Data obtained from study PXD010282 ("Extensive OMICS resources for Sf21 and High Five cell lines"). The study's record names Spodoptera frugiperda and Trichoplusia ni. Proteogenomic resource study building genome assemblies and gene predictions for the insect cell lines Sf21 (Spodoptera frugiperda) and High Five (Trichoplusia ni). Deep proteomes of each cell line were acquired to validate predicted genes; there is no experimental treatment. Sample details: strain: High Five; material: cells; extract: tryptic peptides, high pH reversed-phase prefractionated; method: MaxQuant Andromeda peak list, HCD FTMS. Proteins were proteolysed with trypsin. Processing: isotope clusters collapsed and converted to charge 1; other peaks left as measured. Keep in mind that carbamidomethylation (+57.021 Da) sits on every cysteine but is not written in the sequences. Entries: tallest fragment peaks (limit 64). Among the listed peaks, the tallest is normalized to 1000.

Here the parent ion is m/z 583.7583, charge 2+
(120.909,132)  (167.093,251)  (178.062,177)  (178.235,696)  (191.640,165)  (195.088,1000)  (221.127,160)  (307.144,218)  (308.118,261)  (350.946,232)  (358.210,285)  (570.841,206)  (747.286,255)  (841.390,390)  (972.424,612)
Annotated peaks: 307.144 -> y2 +CK, 841.390 -> y7, 972.424 -> y8 +M, 195.088 -> b2 +GH, 747.286 -> b7, 308.118 -> b3-H2O, 167.093 -> a2
Sequences that fit:
1. GHMSGYNLCK | 0.90
Elemental formula: C48H75N15O15S2
Error: +1.0 ppm
Bond coverage: 4 of 9
Observed mass: 1165.502 Da